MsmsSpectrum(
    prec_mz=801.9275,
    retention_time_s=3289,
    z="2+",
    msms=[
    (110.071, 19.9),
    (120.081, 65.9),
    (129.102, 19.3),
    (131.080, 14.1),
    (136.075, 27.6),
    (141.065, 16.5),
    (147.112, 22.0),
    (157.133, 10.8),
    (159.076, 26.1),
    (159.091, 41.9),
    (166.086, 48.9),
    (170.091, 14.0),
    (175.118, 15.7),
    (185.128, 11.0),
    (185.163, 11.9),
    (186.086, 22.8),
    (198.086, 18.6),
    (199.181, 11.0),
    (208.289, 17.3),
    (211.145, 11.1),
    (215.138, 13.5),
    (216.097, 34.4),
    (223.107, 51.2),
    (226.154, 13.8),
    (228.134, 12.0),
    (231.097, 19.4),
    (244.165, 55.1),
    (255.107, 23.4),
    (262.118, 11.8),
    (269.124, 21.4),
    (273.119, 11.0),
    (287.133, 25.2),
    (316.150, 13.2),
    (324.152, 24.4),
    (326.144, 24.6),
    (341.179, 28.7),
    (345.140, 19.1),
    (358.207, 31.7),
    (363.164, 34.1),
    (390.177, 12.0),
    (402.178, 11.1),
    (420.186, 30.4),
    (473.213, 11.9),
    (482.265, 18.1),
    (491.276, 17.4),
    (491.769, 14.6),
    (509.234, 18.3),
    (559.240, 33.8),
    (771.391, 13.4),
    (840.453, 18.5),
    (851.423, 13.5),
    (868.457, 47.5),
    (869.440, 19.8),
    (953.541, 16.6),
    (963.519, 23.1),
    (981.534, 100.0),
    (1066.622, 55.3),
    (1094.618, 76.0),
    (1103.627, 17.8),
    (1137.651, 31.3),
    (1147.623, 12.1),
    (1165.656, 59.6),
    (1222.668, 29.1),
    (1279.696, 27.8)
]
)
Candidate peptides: {"EEGSRPLVLIAGGTGF": "99%"}
Modifications: none
Elemental formula: C71H115N19O23
Precursor error: -0.5 ppm
Bonds covered: 9 of 15
Peptide ends: one end was not made by the enzyme
Order taken from the database: E1-R5, P6-V8
What each peak is:
mz,ion
120.081,immonium F
131.080,int(GT-CO)
141.065,int(GT-H2O)
157.133,int(IA-CO)
159.076,int(GT)
166.086,y_1
185.128,int(IA)
186.086,int(AGG)
198.086,int(GGT-H2O)
211.145,int(PL)
216.097,int(GGT)
223.107,y_2
231.097,a_2
273.119,int(GGTG)
287.133,int(AGGT)
324.152,y_3
363.164,y_4-H2O
420.186,y_5-H2O
482.265,b_9-H2O^2+
509.234,y_6
559.240,b_5
840.453,a_8
851.423,b_8-NH3
868.457,b_8
953.541,a_9
963.519,b_9-H2O
981.534,b_9
1066.622,a_10
1094.618,b_10
1165.656,b_11
1222.668,b_12
1279.696,b_13

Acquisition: Proteins were digested with trypsin. The mass spectrometer used was Q Exactive, with HCD as the fragmentation method.